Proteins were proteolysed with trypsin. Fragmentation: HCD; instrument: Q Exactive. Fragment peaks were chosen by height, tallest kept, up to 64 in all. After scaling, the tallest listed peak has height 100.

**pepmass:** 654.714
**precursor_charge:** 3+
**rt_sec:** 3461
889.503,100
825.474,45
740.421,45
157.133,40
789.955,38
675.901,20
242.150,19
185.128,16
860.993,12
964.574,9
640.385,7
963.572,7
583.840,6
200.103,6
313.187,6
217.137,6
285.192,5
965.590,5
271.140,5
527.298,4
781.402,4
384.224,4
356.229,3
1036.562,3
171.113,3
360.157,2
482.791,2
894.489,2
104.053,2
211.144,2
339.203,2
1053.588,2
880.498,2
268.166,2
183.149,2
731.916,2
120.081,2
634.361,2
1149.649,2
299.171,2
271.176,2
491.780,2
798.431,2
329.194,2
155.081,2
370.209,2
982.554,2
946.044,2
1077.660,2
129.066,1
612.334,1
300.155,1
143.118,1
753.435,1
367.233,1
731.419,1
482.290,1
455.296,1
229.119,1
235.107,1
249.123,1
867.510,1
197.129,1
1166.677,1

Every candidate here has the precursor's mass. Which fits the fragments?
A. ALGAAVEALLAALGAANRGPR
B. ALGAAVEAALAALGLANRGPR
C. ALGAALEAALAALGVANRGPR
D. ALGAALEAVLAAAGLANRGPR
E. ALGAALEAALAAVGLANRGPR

Option A: ALGAAVEALLAALGAANRGPR. Matched ions (b and y): 21 for A, 15 for B, 10 for C, 16 for D and 10 for E.

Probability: 99%
Annotated peaks:
329.194 y3
798.431 y8
982.554 y10
491.780 y10++
1053.588 y11
527.298 y11++
1166.677 y12
583.840 y12++
640.385 y13++
675.901 y14++
740.421 y15++
789.955 y16++
825.474 y17++
860.993 y18++
889.503 y19++
946.044 y20++
185.128 b2
242.150 b3
313.187 b4
384.224 b5
612.334 b7
781.402 y8-NH3
894.489 y9-NH3
1036.562 y11-NH3
1149.649 y12-NH3
731.419 y15-H2O++
880.498 y19-H2O++
157.133 a2
285.192 a4
356.229 a5
129.066 internal GA
143.118 internal LG-CO
155.081 internal GP
171.113 internal LG
200.103 internal GAA
229.119 internal VE
299.171 internal GAAV
300.155 internal AVE
731.916 y15-H2O++ iso1